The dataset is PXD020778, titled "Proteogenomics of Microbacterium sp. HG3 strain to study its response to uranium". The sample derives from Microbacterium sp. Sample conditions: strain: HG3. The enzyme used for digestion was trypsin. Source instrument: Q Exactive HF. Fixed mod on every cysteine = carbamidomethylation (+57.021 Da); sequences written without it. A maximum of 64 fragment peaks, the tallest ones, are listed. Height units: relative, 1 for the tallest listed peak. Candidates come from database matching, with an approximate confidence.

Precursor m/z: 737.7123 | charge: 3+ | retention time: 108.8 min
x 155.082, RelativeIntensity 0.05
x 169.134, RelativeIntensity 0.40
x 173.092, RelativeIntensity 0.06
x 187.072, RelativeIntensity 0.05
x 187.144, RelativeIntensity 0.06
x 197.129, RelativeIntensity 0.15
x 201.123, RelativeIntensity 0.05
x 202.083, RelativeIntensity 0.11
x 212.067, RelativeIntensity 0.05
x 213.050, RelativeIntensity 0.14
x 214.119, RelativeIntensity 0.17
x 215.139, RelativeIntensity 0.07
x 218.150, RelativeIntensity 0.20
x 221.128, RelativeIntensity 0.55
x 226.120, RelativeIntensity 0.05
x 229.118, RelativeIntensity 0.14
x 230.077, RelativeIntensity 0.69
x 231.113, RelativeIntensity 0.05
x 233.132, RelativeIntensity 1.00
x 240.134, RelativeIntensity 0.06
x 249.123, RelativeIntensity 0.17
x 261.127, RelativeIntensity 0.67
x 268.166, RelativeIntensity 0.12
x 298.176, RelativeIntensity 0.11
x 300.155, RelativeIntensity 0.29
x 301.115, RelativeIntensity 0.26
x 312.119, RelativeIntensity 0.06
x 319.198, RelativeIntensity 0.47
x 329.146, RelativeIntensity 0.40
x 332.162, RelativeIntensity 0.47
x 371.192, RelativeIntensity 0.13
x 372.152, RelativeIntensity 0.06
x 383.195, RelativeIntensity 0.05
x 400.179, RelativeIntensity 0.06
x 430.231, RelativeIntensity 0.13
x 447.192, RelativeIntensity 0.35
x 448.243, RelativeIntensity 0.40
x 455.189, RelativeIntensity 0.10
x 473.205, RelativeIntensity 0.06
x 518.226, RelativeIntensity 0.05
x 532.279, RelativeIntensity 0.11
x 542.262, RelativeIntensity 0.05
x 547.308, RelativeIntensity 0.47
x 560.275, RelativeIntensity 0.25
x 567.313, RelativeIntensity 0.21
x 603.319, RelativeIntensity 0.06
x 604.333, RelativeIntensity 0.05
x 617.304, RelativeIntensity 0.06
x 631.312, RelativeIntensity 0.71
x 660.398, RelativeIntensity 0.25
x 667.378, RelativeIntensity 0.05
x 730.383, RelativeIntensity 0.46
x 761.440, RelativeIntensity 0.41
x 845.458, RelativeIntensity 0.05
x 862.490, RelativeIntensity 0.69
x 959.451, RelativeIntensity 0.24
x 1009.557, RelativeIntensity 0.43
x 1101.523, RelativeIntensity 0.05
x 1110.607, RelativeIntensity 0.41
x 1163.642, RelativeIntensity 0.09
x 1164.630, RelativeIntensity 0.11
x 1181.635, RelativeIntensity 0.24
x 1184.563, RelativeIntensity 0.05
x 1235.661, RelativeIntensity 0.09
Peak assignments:
155.082 → internal AT-H2O
173.092 → internal AT
187.072 → internal AD
187.144 → internal TL-CO
197.129 → b2-CH4SO
201.123 → y2-NH3
202.083 → internal ND-CO
214.119 → internal VN
215.139 → internal TL
218.150 → y2
221.128 → internal TF-CO
229.118 → internal DL
230.077 → internal ND
231.113 → internal TF-H2O
233.132 → a2
249.123 → internal TF
261.127 → b2
268.166 → b3-CH4SO
300.155 → internal LAD
301.115 → internal NDA
319.198 → y3
329.146 → internal VND
332.162 → b3
371.192 → internal ADLA
372.152 → internal NDAA
383.195 → b4-CH4SO
430.231 → y4-H2O
447.192 → b4
448.243 → y4
532.279 → a5
542.262 → b5-H2O
547.308 → y5
560.275 → b5
567.313 → b6-CH4SO
603.319 → a6
631.312 → b6
660.398 → y6
730.383 → b7
761.440 → y7
845.458 → y8-NH3
862.490 → y8
959.451 → b9
1009.557 → y9
1101.523 → b11
1110.607 → y10
1163.642 → y11-H2O
1181.635 → y11
1184.563 → b12-H2O
1235.661 → y12-NH3
Candidate: M(ox)LADLAVNDAATFTTLVETAK, probability 0.99
Mods: oxidation on M1; Molecular formula: C96H159N23O34S; Error: +0.5 ppm; Explained intensity: 90%; Cleavages seen: 17 of 20; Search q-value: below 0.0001; Protein match: Large ribosomal subunit protein bL20 (rplT, A0A4Y4B6B8); Neutral mass: 2210.115 Da; Residues the ladder does not order: M1-L2, N8-D9, A20-K21